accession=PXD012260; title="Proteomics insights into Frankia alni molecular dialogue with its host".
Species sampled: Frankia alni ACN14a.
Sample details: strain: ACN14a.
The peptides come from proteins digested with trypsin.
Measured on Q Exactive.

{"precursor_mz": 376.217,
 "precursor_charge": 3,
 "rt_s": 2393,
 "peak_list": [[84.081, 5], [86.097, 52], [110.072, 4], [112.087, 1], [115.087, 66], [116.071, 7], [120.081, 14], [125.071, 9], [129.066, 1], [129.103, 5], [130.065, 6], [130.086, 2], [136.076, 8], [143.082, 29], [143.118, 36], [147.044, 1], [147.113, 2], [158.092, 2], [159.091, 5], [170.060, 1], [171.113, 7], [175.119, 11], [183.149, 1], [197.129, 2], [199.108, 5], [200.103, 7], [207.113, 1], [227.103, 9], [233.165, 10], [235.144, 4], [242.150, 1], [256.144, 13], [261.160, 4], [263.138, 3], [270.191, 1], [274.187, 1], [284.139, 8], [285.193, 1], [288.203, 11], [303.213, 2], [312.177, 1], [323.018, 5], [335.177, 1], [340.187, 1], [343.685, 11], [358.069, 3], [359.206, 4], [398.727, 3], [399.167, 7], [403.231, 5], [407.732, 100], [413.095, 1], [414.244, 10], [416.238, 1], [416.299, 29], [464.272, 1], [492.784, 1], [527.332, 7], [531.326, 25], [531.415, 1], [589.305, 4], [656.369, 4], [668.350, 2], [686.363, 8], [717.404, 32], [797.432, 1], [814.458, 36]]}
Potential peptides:
1. AAGLPWDLRK (confidence 0.99)
Theoretical neutral mass: 1125.6295 Da; Share of listed intensity explained: 74%; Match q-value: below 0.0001; Protein: NADH-quinone oxidoreductase subunit D (nuoD, Q0RRW5); Observed mass: 1125.629 Da
Annotated peaks: 84.081 K-NH3 immonium, 86.097 L/I immonium, 112.087 R-NH3 immonium, 115.087 a2, 125.071 b2-H2O, 129.066 int AG, 129.103 y1-H2O, 130.086 y1-NH3, 143.082 b2, 143.118 int GL-CO, 147.113 y1, 159.091 W immonium, 171.113 int GL, 200.103 b3, 242.150 int AGL, 256.144 int PW-CO, 270.191 int LR, 284.139 int PW, 303.213 y2, 359.206 y5 2+, 398.727 y6-H2O 2+, 399.167 int PWD, 407.732 y6 2+, 416.299 y3, 464.272 y7 2+, 492.784 y8 2+, 531.326 y4, 668.350 int PWDLR, 717.404 y5, 797.432 y6-NH3, 814.458 y6